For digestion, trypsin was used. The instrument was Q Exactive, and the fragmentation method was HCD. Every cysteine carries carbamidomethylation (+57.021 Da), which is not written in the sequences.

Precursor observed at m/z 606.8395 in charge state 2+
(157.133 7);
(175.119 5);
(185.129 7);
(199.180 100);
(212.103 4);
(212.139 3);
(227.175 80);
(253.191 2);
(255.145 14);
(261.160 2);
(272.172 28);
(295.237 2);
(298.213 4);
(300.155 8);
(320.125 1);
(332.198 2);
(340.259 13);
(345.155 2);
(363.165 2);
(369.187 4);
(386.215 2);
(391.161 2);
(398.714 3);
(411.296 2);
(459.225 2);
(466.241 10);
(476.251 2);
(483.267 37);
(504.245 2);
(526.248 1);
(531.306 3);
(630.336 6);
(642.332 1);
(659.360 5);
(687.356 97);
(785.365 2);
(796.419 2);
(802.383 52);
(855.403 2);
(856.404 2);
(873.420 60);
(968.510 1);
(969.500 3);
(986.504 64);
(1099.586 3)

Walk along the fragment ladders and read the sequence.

The precursor ion (m/z 606.8395, charge 2+) has a neutral mass of 1211.664 Da.

The y series goes from the C-terminus, and its starting value is water plus a proton (19.018):
y1 175.119: +156.101 = R
y2 272.172: +97.053 = P
y3 386.215: +114.043 = N
y4 483.267: +97.052 = P
y5 630.336: +147.069 = F
y6 687.356: +57.020 = G
y7 802.383: +115.027 = possibly D
y8 873.420: +71.037 = A
y9 986.504: +113.084 = L/I
y10 1099.586: +113.082 = L/I
Step from the last y ion to MH+: 113.09 = L/I

Here is the b series, read from the N-terminus and starting from a proton (1.007):
b2 227.175: +226.168 = possibly L/I + L/I
b3 340.259: +113.084 = L/I
b4 411.296: +71.037 = A

Reading, N- to C-terminus: LLLA[115.027 Da]GFPNPR (unresolved stretches are given as masses). L = Leu or Ile.

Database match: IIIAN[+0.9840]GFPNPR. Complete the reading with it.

115.027: N[+0.9840], 115.027 by calculation
Whole peptide: calculated 1211.666 Da, measured 1211.664.

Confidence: high
Peak identities:
ion	m/z
y1+	175.119
y2+	272.172
y3+	386.215
y4+	483.267
y5+	630.336
y6+	687.356
y7+	802.383
y8+	873.420
y9+	986.504
y10+	1099.586
b2+	227.175
b3+	340.259
b4+	411.296
y2-NH3+	255.145
y3-NH3+	369.187
y4-NH3+	466.241
a2+	199.180
int(IA-CO)	157.133
int(IA)	185.129
int(PN)	212.103
int(IIA)	298.213
int(IAN[+0.9840])	300.155
int(N[+0.9840]GF)	320.125
int(AN[+0.9840]GF)	391.161